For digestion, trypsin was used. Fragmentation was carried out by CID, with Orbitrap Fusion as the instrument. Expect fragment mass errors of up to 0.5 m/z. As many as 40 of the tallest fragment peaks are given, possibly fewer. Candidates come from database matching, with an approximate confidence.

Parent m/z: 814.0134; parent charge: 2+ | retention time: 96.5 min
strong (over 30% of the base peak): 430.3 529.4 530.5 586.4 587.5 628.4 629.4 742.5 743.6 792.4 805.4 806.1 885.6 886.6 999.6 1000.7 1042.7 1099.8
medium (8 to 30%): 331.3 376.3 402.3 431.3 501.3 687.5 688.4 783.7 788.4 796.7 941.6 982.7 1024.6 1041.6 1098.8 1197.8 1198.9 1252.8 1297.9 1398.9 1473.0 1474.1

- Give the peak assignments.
  376.3  y1 +K(tmt)
586.4  y3 +PL
687.5  y4 +T
788.4  y5 +T
885.6  y6 +P
999.6  y7 +N
1098.8  y8 +V
1197.8  y9 +V
331.3  b1 +(tmt)-T
430.3  b2 +V
529.4  b3 +V
628.4  b4 +V
742.5  b5 +N
1041.6  b8 +PTT
982.7  y7-NH3
1024.6  b8-NH3
402.3  a2
501.3  a3
805.4  parent-H2O++
431.3  b2 isotope
530.5  b3 isotope
587.5  y3 isotope
688.4  y4 isotope

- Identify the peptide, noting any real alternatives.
  (tmt)-TVVVNPTTPLK(tmt), almost certain, 99%